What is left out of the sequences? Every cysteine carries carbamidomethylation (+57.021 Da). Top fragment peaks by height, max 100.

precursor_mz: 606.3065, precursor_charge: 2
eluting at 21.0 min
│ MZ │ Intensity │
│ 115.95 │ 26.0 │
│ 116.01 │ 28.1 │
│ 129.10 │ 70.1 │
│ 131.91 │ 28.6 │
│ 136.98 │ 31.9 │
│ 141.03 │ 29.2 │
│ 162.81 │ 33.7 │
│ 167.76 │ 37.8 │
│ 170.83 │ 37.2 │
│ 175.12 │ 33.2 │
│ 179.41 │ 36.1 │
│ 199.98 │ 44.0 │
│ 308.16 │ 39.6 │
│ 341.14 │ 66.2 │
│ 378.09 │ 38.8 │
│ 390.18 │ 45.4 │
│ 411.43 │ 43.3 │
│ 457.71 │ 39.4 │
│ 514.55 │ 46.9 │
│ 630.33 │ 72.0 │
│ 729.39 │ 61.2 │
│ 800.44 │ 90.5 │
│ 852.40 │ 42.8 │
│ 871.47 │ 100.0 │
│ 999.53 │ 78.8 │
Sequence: PDQAAVNVQNR
Match probability: 99%
Modified residues: none
Mass error: -5.8 ppm
Intensity explained: 42%
Cleavages seen: 6 of 10
Taxon: Flavobacterium johnsoniae
Peaks accounted for:
y8: 871.47
y7: 800.44
y9: 999.53
y5: 630.33
b3: 341.14
y6: 729.39
y1: 175.12

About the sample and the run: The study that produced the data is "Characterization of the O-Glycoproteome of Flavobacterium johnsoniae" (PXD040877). The sample derives from Flavobacterium johnsoniae UW101. The sample was digested using trypsin. What were the spectra measured on? Orbitrap Fusion Lumos.